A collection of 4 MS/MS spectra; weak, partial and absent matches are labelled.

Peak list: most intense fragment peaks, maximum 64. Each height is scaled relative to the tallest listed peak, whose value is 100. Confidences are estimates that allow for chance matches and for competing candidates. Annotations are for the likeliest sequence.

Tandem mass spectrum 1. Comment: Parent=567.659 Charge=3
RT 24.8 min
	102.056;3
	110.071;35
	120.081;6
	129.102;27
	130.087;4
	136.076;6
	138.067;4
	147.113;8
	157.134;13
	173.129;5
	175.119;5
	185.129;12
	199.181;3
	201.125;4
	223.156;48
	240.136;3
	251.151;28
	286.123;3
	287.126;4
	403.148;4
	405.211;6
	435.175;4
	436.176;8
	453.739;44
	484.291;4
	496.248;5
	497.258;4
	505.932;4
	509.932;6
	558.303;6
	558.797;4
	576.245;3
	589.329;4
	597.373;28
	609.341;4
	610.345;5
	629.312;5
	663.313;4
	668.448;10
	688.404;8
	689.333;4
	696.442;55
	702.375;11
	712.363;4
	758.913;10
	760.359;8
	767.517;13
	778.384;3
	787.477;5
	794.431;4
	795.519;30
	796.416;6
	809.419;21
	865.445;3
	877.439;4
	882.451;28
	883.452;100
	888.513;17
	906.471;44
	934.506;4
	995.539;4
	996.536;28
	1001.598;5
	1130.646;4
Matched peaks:
m/z 147.113: y1
m/z 712.363: y6
m/z 809.419: y7
m/z 405.211: y7++
m/z 906.471: y8
m/z 453.739: y8++
m/z 484.291: b4
m/z 597.373: b5
m/z 696.442: b6
m/z 795.519: b7
m/z 129.102: y1-H2O
m/z 130.087: y1-NH3
m/z 201.125: y2-NH3
m/z 668.448: a6
m/z 767.517: a7
m/z 576.245: int PPDHE
m/z 663.313: int PDHELA
m/z 102.056: E immonium
m/z 110.071: H immonium
Peptide matches:
* DRLVLVVPPDHELAK (90%)

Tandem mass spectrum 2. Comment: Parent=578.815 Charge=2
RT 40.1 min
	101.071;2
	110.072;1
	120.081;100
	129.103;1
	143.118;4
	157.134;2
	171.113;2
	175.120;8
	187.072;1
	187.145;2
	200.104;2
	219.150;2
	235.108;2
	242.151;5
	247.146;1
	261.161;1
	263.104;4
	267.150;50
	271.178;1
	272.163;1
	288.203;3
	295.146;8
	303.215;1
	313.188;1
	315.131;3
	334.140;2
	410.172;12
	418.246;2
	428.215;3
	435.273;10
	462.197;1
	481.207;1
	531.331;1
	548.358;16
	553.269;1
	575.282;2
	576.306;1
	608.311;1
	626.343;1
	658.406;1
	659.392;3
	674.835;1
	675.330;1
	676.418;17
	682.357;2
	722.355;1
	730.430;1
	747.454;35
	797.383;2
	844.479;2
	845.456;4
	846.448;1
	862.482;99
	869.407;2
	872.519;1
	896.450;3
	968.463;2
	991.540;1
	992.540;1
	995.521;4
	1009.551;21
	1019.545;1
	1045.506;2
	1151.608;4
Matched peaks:
m/z 175.120: y1
m/z 288.203: y2
m/z 435.273: y3
m/z 548.358: y4
m/z 676.418: y5
m/z 747.454: y6
m/z 862.482: y7
m/z 1009.551: y8
m/z 295.146: b2
m/z 410.172: b3
m/z 481.207: b4
m/z 722.355: b6
m/z 271.178: y2-NH3
m/z 418.246: y3-NH3
m/z 531.331: y4-NH3
m/z 659.392: y5-NH3
m/z 730.430: y6-NH3
m/z 844.479: y7-H2O
m/z 845.456: y7-NH3
m/z 991.540: y8-H2O
m/z 267.150: a2
m/z 187.072: int DA
m/z 200.104: int AQ
m/z 235.108: int FD-CO
m/z 242.151: int QL
m/z 261.161: int LF
m/z 263.104: int FD
m/z 313.188: int AQL
m/z 315.131: int DAQ
m/z 334.140: int FDA
m/z 428.215: int DAQL
m/z 101.071: Q immonium
m/z 120.081: F immonium
m/z 992.540: y8-H2O isotope
Peptide matches:
* FFDAQLFLR (99%)

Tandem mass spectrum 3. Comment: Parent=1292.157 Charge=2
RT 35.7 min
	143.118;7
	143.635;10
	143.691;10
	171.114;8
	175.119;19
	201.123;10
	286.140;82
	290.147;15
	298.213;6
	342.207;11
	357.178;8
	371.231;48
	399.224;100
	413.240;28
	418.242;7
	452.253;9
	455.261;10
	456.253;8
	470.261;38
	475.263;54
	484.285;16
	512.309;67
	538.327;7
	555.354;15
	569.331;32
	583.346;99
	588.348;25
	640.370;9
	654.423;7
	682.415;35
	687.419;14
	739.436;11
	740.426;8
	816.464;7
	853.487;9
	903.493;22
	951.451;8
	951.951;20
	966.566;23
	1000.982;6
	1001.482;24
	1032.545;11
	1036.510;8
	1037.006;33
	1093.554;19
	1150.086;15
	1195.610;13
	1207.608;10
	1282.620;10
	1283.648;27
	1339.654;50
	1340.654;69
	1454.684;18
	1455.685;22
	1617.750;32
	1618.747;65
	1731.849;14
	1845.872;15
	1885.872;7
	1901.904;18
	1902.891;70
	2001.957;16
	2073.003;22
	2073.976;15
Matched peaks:
m/z 175.119: y1
m/z 290.147: y2
m/z 418.242: y3
m/z 475.263: y4
m/z 588.348: y5
m/z 687.419: y6
m/z 816.464: y7
m/z 903.493: y8
m/z 1032.545: y9
m/z 1195.610: y10
m/z 1282.620: y11
m/z 1339.654: y12
m/z 1454.684: y13
m/z 1617.750: y14
m/z 1901.904: y17
m/z 951.451: y17++
m/z 1000.982: y18++
m/z 1036.510: y19++
m/z 171.114: b2
m/z 286.140: b3
m/z 399.224: b4
m/z 512.309: b5
m/z 583.346: b6
m/z 682.415: b7
m/z 739.436: b8
m/z 853.487: b9
m/z 966.566: b10
m/z 143.118: a2
m/z 371.231: a4
m/z 555.354: a6
m/z 654.423: a7
m/z 1283.648: p-NH3++
m/z 298.213: int IIA
m/z 413.240: int DIIA
m/z 1340.654: y12 isotope
m/z 1455.685: y13 isotope
Peptide matches:
* AVDIIAVGNIYDGSYESEVIGKDR (99%)

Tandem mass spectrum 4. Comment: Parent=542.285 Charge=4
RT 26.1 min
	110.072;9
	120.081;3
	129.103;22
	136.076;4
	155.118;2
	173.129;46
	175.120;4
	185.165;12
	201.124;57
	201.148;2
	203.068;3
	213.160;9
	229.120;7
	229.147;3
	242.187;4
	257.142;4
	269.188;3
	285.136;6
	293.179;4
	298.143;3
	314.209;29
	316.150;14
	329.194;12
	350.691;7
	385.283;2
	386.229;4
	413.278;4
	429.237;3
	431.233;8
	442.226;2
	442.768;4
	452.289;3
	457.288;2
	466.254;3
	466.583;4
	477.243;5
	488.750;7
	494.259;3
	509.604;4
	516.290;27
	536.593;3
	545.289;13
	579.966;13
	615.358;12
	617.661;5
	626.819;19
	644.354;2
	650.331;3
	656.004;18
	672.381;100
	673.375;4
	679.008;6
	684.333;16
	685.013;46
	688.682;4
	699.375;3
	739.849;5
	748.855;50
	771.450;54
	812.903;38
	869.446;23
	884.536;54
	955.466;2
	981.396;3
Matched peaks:
m/z 175.120: y1
m/z 477.243: y5
m/z 431.233: y8++
m/z 488.750: y9++
m/z 545.289: y10++
m/z 626.819: y11++
m/z 684.333: y12++
m/z 748.855: y13++
m/z 812.903: y14++
m/z 869.446: y15++
m/z 579.966: y15+++
m/z 617.661: y16+++
m/z 656.004: y17+++
m/z 685.013: y18+++
m/z 201.124: b2
m/z 316.150: b3
m/z 429.237: b4
m/z 739.849: y13-H2O++
m/z 298.143: b3-H2O
m/z 173.129: a2
m/z 203.068: int SD
m/z 229.120: int DI
m/z 242.187: int LK
m/z 136.076: Y immonium
Peptide matches:
* LSDILKEDYIDREVGSGTR (50%)
* LSDLLKEDYIDREVGSGTR (50%)
Another precursor seems to contribute: TVLVGVGNLGR (2+), giving b3 314.209, b4 413.278, y5 516.290, y6 615.358, y7 672.381, y8 771.450, y9 884.536

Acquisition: Organisms in this study: Nitratidesulfovibrio vulgaris str. Hildenborough and Methanococcus maripaludis S2. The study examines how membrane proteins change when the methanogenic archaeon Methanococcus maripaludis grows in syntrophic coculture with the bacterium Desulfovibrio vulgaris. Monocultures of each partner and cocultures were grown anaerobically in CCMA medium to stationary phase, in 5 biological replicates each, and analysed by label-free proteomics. Proteolysis: trypsin. Instrument: Orbitrap Exploris 480; fragmentation: HCD.